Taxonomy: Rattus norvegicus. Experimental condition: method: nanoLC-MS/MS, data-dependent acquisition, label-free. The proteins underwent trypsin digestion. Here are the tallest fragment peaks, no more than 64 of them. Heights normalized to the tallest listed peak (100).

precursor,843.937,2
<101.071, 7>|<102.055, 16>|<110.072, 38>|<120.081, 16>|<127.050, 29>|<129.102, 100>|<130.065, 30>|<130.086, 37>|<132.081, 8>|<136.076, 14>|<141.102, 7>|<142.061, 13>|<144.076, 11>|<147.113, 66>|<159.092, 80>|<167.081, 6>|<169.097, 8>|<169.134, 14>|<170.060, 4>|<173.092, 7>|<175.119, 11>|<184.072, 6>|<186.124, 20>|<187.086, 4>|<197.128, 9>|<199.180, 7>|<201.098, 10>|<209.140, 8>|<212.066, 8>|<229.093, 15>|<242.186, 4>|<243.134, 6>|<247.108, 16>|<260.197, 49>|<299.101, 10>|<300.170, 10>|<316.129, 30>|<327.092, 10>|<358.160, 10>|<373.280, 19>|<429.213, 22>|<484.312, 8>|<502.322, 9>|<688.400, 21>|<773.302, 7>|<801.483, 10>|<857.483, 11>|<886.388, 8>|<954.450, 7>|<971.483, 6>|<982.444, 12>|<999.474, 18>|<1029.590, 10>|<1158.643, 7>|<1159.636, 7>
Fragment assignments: 147.113 is y1, 260.197 is y2, 373.280 is y3, 502.322 is y4, 688.400 is y5, 801.483 is y6, 1029.590 is y8, 1158.643 is y9, 229.093 is b2, 773.302 is b7, 886.388 is b8, 999.474 is b9, 129.102 is y1-H2O, 130.086 is y1-NH3, 242.186 is y2-H2O, 484.312 is y4-H2O, 212.066 is b2-NH3, 327.092 is b3-NH3, 982.444 is b9-NH3, 144.076 is a1, 201.098 is a2, 971.483 is a9, 186.124 is int(GK), 243.134 is int(EI), 300.170 is int(IW), 316.129 is int(WE), 358.160 is int(EDL), 429.213 is int(IWE), 102.055 is E immonium, 159.092 is W immonium, 1159.636 is y9+i
Potential peptides:
- (+57.02)-NGDGKEDLIWEILK [tentative]
Precursor neutral mass: 1685.859 Da